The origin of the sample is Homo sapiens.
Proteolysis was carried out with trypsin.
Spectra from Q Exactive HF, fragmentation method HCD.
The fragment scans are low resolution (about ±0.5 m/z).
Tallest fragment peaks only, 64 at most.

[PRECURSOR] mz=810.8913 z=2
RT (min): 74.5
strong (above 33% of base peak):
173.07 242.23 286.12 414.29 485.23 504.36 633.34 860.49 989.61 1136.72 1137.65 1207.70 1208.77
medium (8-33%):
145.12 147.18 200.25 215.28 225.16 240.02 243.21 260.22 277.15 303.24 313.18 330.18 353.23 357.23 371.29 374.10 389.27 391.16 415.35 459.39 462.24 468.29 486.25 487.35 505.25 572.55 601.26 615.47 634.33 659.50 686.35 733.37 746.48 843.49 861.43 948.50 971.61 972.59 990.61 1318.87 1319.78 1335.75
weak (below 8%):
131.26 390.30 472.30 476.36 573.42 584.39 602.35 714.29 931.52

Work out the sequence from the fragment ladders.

The precursor sits at m/z 810.8913 with charge 2+, so the neutral mass is 1619.768 Da.

Series: y; read from: C-terminus; start: water plus a proton (19.018):
y1 147.18: +128.16 = K/Q
y2 260.22: +113.04 = L/I
y3 389.27: +129.05 = E
y4 504.36: +115.09 = D
y5 633.34: +128.98 = E
y6 746.48: +113.14 = L/I
y7 860.49: +114.01 = N
y8 989.61: +129.12 = E
y9 1136.72: +147.11 = F
y10 1207.70: +70.98 = A
y11 1335.75: +128.05 = K/Q
Intact peptide (MH+) less the final y ion: 285.03 = possibly E + R, or V + W (order not shown)

b ladder from the N-terminus, baseline proton = 1.007:
b? 173.07: +172.06 = possibly A + T, or D + G (order not shown)
b? 286.12: +113.05 = L/I
b? 414.29: +128.17 = K/Q
b? 485.23: +70.94 = A

Together the steps give <gap 172.06>L(K/Q)AFENLEDEL(K/Q), with each open stretch written as its mass. L = Leu or Ile.

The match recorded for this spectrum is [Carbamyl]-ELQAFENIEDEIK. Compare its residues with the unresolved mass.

172.06 = [Carbamyl]-E (calculated 172.048)
The peptide's calculated mass is 1619.768 Da.

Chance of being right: 90%
Labelled peaks:
  145.12 a1
  147.18 y1
  173.07 b1
  242.23 y2-H2O
  260.22 y2
  286.12 b2
  371.29 y3-H2O
  389.27 y3
  414.29 b3
  415.35 b3 13C
  468.29 b4-NH3
  485.23 b4
  486.25 b4 13C
  487.35 y4-NH3
  504.36 y4
  505.25 y4 13C
  615.47 y5-H2O or b5-NH3
  633.34 y5
  634.33 y5 13C
  659.50 y11-H2O^2
  746.48 y6
  843.49 y7-NH3
  860.49 y7
  861.43 y7 13C
  971.61 b8-NH3 or y8-H2O
  989.61 y8
  990.61 y8 13C
  1136.72 y9
  1137.65 y9 13C
  1207.70 y10
  1208.77 y10 13C
  1335.75 y11